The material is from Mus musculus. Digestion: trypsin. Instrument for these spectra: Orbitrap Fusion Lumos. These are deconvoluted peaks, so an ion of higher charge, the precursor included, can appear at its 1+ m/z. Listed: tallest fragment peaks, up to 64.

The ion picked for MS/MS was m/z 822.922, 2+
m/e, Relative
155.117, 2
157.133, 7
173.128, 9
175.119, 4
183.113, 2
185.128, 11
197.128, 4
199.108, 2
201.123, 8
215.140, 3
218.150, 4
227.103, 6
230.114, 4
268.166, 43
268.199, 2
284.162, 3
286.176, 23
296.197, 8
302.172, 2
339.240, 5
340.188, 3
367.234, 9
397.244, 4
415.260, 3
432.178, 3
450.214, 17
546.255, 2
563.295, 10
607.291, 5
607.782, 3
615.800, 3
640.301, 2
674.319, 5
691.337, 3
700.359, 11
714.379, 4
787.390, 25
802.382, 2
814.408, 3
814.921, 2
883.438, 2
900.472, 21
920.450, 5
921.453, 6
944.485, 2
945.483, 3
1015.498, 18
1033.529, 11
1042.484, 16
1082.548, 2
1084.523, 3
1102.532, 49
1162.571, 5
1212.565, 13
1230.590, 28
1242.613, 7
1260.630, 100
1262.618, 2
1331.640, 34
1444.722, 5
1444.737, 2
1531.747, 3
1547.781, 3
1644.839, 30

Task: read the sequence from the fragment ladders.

The precursor appears at m/z 822.922 with charge 2+; its neutral mass is 1643.829 Da.

y series read C-terminus first; origin at water plus a proton (19.018):
y1 175.119: +156.101 = R
y 450.214: +275.095 = a gap, perhaps M(+15.99) + Q
y 563.295: +113.081 = L/I
y 700.359: +137.064 = H
y 787.390: +87.031 = S
y 900.472: +113.082 = L/I
y 1015.498: +115.026 = D
y 1102.532: +87.034 = S
y 1230.590: +128.058 = Q
y 1331.640: +101.050 = T
y 1444.722: +113.082 = L/I
y 1531.747: +87.025 = S
Last y ion to MH+: 113.09 = L/I

Stepping through the b ions from the N-terminus, beginning from a proton (1.007):
b2 201.123: +200.116 = a gap, perhaps L/I + S, or T + V
b4 415.260: +214.137 = a gap, perhaps L/I + T
b 945.483: +530.223 = a gap that this step does not resolve
b 1082.548: +137.065 = H

Putting the steps together: LSLTQSDLSHL(275.095 Da)R. This is not a full sequence. I and L are not distinguished.

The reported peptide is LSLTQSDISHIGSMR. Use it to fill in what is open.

The gap of 275.095 is GSM, calculated 275.094.
The peptide's calculated mass is 1643.830 Da.

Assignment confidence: 99%
Annotated peaks: a2 173.128; y1 175.119; b2-H2O 183.113; internal LT-H2O 197.128; b2 201.123; internal LT 215.140; internal TQ 230.114; internal SLT-H2O 284.162; b3-H2O 296.197; internal SLT 302.172; b4-H2O 397.244; b4 415.260; y4 450.214; y5 563.295; y11-NH3 2+ 607.291; y11 2+ 615.800; y6 700.359; y7 787.390; p-NH3 2+ 814.408; y8-NH3 883.438; y8 900.472; b9 945.483; y9 1015.498; b10 1082.548; y10-H2O 1084.523; y10 1102.532; y11 1230.590; y12 1331.640; y13 1444.722; y14 1531.747; p 1644.839